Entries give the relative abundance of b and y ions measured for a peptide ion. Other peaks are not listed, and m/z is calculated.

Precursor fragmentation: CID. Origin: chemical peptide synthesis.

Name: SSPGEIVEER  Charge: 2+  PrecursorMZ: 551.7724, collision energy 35
mz=175.0713 intensity=15 ann=b2
mz=175.1190 intensity=15 ann=y1
mz=272.1241 intensity=1 ann=b3
mz=304.1616 intensity=29 ann=y2
mz=323.1819 intensity=1 ann=y5(2+)
mz=329.1456 intensity=3 ann=b4
mz=387.7032 intensity=1 ann=y6(2+)
mz=416.2140 intensity=1 ann=y7(2+)
mz=433.2041 intensity=46 ann=y3
mz=508.2564 intensity=22 ann=y9(2+)
mz=532.2725 intensity=72 ann=y4
mz=571.2722 intensity=32 ann=b6
mz=645.3566 intensity=95 ann=y5
mz=670.3406 intensity=28 ann=b7
mz=774.3992 intensity=16 ann=y6
mz=799.3832 intensity=13 ann=b8
mz=831.4207 intensity=30 ann=y7
mz=928.4258 intensity=100 ann=b9
mz=928.4734 intensity=100 ann=y8
mz=1015.5055 intensity=1 ann=y9

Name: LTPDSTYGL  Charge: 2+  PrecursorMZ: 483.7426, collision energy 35
mz=189.1234 intensity=15 ann=y2
mz=215.1390 intensity=34 ann=b2
mz=312.1918 intensity=1 ann=b3
mz=352.1867 intensity=33 ann=y3
mz=427.2187 intensity=13 ann=b4
mz=453.2344 intensity=14 ann=y4
mz=514.2507 intensity=3 ann=b5
mz=540.2664 intensity=2 ann=y5
mz=615.2985 intensity=23 ann=b6
mz=655.2933 intensity=1 ann=y6
mz=752.3461 intensity=100 ann=y7
mz=778.3618 intensity=17 ann=b7
mz=835.3832 intensity=18 ann=b8
mz=853.3938 intensity=3 ann=y8

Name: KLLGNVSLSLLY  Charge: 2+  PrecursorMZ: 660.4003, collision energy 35
mz=182.0812 intensity=1 ann=y1
mz=242.1863 intensity=2 ann=b2
mz=295.1652 intensity=14 ann=y2
mz=313.2052 intensity=1 ann=b6(2+)
mz=355.2704 intensity=3 ann=b3
mz=408.2493 intensity=2 ann=y3
mz=412.2918 intensity=1 ann=b4
mz=413.2633 intensity=1 ann=b8(2+)
mz=456.7793 intensity=2 ann=b9(2+)
mz=495.2813 intensity=12 ann=y4
mz=526.3348 intensity=4 ann=b5
mz=569.8633 intensity=100 ann=b11(2+)
mz=608.3654 intensity=4 ann=y5
mz=625.4032 intensity=16 ann=b6
mz=695.3974 intensity=7 ann=y6
mz=712.4352 intensity=4 ann=b7
mz=794.4658 intensity=2 ann=y7
mz=825.5193 intensity=14 ann=b8
mz=908.5088 intensity=1 ann=y8
mz=912.5513 intensity=10 ann=b9
mz=965.5302 intensity=3 ann=y9
mz=1025.6354 intensity=58 ann=b10
mz=1078.6143 intensity=4 ann=y10
mz=1138.7194 intensity=18 ann=b11
mz=1191.6984 intensity=1 ann=y11

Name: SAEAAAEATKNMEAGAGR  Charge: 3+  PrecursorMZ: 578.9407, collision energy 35
mz=175.1190 intensity=1 ann=y1
mz=216.1217 intensity=1 ann=y5(2+)
mz=232.1404 intensity=5 ann=y2
mz=280.6430 intensity=2 ann=y6(2+)
mz=288.1190 intensity=4 ann=b3
mz=303.1775 intensity=6 ann=y3
mz=346.1632 intensity=3 ann=y7(2+)
mz=359.1561 intensity=4 ann=b4
mz=360.1990 intensity=69 ann=y4
mz=403.1847 intensity=3 ann=y8(2+)
mz=430.1932 intensity=11 ann=b5
mz=431.2361 intensity=75 ann=y5
mz=465.7300 intensity=5 ann=b10(2+)
mz=467.2322 intensity=9 ann=y9(2+)
mz=501.2303 intensity=10 ann=b6
mz=517.7560 intensity=9 ann=y10(2+)
mz=522.7515 intensity=41 ann=b11(2+)
mz=553.2746 intensity=10 ann=y11(2+)
mz=560.2787 intensity=35 ann=y6
mz=588.2717 intensity=13 ann=b12(2+)
mz=617.7959 intensity=6 ann=y12(2+)
mz=630.2729 intensity=7 ann=b7
mz=652.7930 intensity=100 ann=b13(2+)
mz=653.3145 intensity=100 ann=y13(2+)
mz=688.3115 intensity=86 ann=b14(2+)
mz=688.8330 intensity=86 ann=y14(2+)
mz=691.3192 intensity=6 ann=y7
mz=701.3101 intensity=6 ann=b8
mz=716.8223 intensity=17 ann=b15(2+)
mz=724.3516 intensity=19 ann=y15(2+)
mz=752.3408 intensity=12 ann=b16(2+)
mz=780.8516 intensity=7 ann=b17(2+)
mz=788.8729 intensity=31 ann=y16(2+)
mz=802.3577 intensity=8 ann=b9
mz=805.3621 intensity=11 ann=y8
mz=824.3914 intensity=1 ann=y17(2+)
mz=930.4527 intensity=7 ann=b10
mz=1044.4956 intensity=12 ann=b11
mz=1175.5361 intensity=2 ann=b12
mz=1304.5787 intensity=1 ann=b13
mz=1305.6216 intensity=1 ann=y13

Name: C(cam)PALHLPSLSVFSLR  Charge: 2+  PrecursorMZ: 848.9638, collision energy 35
mz=258.0907 intensity=1 ann=b2
mz=288.2030 intensity=1 ann=y2
mz=329.1278 intensity=8 ann=b3
mz=375.2350 intensity=1 ann=y3
mz=395.2074 intensity=1 ann=b7(2+)
mz=411.2476 intensity=1 ann=y7(2+)
mz=438.7234 intensity=1 ann=b8(2+)
mz=442.2119 intensity=7 ann=b4
mz=495.2655 intensity=1 ann=b9(2+)
mz=503.2900 intensity=1 ann=y9(2+)
mz=522.3035 intensity=2 ann=y4
mz=559.8320 intensity=2 ann=y10(2+)
mz=579.2708 intensity=86 ann=b5
mz=588.3157 intensity=2 ann=b11(2+)
mz=621.3719 intensity=2 ann=y5
mz=628.3615 intensity=8 ann=y11(2+)
mz=684.9036 intensity=5 ann=y12(2+)
mz=692.3549 intensity=46 ann=b6
mz=705.3659 intensity=5 ann=b13(2+)
mz=708.4039 intensity=4 ann=y6
mz=720.4221 intensity=12 ann=y13(2+)
mz=768.9485 intensity=3 ann=y14(2+)
mz=789.4076 intensity=2 ann=b7
mz=821.4880 intensity=46 ann=y7
mz=876.4396 intensity=1 ann=b8
mz=908.5200 intensity=4 ann=y8
mz=989.5237 intensity=3 ann=b9
mz=1005.5728 intensity=100 ann=y9
mz=1076.5558 intensity=1 ann=b10
mz=1118.6569 intensity=31 ann=y10
mz=1175.6241 intensity=1 ann=b11
mz=1255.7157 intensity=26 ann=y11
mz=1322.6925 intensity=1 ann=b12
mz=1368.7998 intensity=5 ann=y12
mz=1409.7246 intensity=1 ann=b13
mz=1439.8369 intensity=2 ann=y13
mz=1522.8086 intensity=1 ann=b14